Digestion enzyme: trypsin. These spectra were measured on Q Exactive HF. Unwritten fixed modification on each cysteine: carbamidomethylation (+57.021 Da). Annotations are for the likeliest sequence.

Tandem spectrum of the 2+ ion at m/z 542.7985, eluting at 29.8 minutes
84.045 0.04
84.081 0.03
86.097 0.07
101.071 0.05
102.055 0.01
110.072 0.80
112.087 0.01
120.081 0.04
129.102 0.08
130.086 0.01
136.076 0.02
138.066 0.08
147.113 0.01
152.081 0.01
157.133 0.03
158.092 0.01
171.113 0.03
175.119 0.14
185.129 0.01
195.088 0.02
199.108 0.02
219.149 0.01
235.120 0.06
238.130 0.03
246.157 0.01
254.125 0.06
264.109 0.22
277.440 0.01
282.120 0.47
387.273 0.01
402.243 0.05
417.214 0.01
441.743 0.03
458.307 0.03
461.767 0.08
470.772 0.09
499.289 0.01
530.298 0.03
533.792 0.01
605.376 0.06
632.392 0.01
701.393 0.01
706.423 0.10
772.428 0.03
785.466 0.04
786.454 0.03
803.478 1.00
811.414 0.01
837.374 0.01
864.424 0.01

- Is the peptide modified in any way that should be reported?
  Modifications to report: none.

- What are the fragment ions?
  imm(L/I) (86.10), imm(H) (110.07), imm(R-NH3) (112.09), imm(F) (120.08), internal AL-CO (157.13), y1-NH3+ (158.09), internal PT-CO (171.11), y1+ (175.12), internal AL (185.13), internal GH (195.09), internal PT (199.11), internal HP (235.12), a3+ (254.13), b3-H2O+ (264.11), b3+ (282.12), y3+ (387.27), y7++ (402.24), internal PTFA (417.21), y4+ (458.31), y8-H2O++ (461.77), y8++ (470.77), internal PTFAL (530.30), precursor-H2O++ (533.79), y5+ (605.38), y6+ (706.42), y7-H2O+ (785.47), y7-NH3+ (786.45), y7+ (803.48), b8+ (811.41)

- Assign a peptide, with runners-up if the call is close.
  - SGHPTFALVR (0.99)

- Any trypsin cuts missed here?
  None present.

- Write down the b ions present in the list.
  b3 and b8.